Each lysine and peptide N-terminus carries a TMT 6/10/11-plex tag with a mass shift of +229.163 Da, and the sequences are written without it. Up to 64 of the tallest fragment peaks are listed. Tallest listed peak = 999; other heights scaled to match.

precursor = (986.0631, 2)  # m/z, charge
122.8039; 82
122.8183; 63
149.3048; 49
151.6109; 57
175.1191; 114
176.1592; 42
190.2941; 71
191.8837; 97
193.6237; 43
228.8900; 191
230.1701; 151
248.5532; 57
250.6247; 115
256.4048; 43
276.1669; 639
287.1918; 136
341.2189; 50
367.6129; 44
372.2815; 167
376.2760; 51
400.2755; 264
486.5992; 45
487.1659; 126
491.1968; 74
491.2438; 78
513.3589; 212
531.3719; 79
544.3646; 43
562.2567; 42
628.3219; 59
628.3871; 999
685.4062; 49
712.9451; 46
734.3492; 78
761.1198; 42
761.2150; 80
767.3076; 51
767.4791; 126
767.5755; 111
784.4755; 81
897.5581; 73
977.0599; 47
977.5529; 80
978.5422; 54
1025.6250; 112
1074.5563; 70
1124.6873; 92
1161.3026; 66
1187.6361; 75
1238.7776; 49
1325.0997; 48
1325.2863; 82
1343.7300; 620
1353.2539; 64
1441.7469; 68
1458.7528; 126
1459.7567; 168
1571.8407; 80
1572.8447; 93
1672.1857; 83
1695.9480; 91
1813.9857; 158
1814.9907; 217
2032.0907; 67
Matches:
1. GILN[Deamidated]GVIGAVLATGNDTR	very strong, 99%
PTMs: deamidation on N4
Molecular formula: C82[13C]4H148N23[15N]O28
Monoisotopic mass: 1970.0999 Da
Precursor error: +5.9 ppm
Explained intensity: 62%
Cleavages seen: 13 of 17
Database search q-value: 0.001
Measured neutral mass: 1970.112 Da
Order not fixed by the main ion series: G8-A9, A12-T13, G14-D16
Peak annotations: 175.12 [y1], 230.17 [whole tag], 276.17 [y2], 287.19 [b1], 341.22 [internal VIGA], 372.28 [a2], 400.28 [b2], 513.36 [b3], 562.26 [y5], 628.39 [b4], 685.41 [b5], 734.35 [y7], 784.48 [b6], 897.56 [b7], 977.06 [precursor-H2O^2+], 977.55 [precursor-NH3^2+], 1025.63 [b9], 1074.56 [y11], 1124.69 [b10], 1187.64 [y12], 1343.73 [y14], 1458.75 [y15], 1459.76 [y15 isotope], 1571.84 [y16], 1572.84 [y16 isotope], 1695.95 [b16]

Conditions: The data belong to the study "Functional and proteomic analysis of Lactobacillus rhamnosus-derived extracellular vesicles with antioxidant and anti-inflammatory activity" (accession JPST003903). The sample derives from Lacticaseibacillus rhamnosus. The sample: strain: BS-Pro-8 (KCTC 15876BP); material: bacterial vesicles (extracellular vesicles and cell-derived vesicles, pooled); method: TMT 6-plex, nano-LC C18, Orbitrap Exploris 480; tmt channels: extracellular vesicles and cell-derived vesicles. Cleavage enzyme: trypsin. Note that fragmentation was by HCD.